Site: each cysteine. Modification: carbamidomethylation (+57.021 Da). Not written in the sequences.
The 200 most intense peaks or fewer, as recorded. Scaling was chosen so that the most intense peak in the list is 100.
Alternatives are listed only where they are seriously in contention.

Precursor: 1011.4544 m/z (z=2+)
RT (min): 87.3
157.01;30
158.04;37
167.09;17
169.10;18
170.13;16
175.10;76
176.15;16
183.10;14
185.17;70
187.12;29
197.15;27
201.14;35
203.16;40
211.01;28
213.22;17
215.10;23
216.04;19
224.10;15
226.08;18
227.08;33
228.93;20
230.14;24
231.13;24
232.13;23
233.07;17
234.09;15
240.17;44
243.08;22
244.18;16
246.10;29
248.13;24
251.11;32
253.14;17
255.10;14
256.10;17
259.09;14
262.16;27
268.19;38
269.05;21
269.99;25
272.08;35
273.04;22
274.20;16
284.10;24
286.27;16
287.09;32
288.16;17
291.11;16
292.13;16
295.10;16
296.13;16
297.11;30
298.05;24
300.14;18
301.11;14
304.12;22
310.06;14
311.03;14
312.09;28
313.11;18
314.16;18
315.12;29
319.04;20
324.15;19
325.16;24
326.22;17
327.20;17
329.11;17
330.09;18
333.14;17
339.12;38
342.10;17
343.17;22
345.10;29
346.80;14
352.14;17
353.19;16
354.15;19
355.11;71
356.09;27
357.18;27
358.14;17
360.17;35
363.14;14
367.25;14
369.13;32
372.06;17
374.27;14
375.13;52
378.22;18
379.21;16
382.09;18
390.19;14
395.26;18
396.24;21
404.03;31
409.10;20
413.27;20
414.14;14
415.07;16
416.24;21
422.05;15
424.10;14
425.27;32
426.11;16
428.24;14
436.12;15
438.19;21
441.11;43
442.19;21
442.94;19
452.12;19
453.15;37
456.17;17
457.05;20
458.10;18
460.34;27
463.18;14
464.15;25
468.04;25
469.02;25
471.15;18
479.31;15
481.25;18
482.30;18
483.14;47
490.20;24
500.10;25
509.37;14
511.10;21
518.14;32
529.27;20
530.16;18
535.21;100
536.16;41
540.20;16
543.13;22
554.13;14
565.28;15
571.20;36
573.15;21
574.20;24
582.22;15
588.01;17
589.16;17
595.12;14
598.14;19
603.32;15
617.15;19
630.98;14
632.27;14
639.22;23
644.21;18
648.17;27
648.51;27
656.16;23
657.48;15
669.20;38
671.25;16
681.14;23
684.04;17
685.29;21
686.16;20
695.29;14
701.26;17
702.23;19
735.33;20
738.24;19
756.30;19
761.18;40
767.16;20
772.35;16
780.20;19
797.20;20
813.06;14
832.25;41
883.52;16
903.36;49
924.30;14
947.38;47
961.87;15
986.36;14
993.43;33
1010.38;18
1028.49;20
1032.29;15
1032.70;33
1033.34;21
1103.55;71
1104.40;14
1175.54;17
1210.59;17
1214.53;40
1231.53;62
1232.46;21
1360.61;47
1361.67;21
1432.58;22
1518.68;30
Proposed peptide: NATGCSAEQAEAALIACER [confident, 99%]
Monoisotopic mass: 2020.8942 Da | Error: +0.0 ppm | Explained intensity: 18% | Bonds covered: 12 of 18 | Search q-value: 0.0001 | Species: Escherichia coli | Order taken from the database: N1-T3, G4-C5, S6-A7, A10-E11, A13-L14
Peak assignments:
* 535.21 = y4
* 175.10 = y1
* 1103.55 = y10
* 1231.53 = y11
* 903.36 = y8
* 1360.61 = y12
* 536.16 = y4 iso1
* 832.25 = y7
* 158.04 = a2
* 287.09 = b3
* 1518.68 = y14
* 157.01 = y1-H2O
* 648.17 = y5
* 464.15 = y3
* 269.99 = b3-NH3
* 574.20 = b6-NH3
* 304.12 = y2
* 1232.46 = y11 iso1
* 573.15 = b6-H2O
* 1361.67 = y12 iso1
* 169.10 = b2-NH3
* 644.21 = b7-H2O
* 259.09 = a3
* 1104.40 = y10 iso1

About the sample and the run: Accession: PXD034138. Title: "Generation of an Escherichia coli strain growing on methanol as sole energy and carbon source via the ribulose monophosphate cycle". Taxonomy: Escherichia coli. Experimental condition: material: cells. Digestion enzyme: trypsin. The instrument was Orbitrap Fusion Lumos. MS2 resolution: low (0.5 m/z tolerance).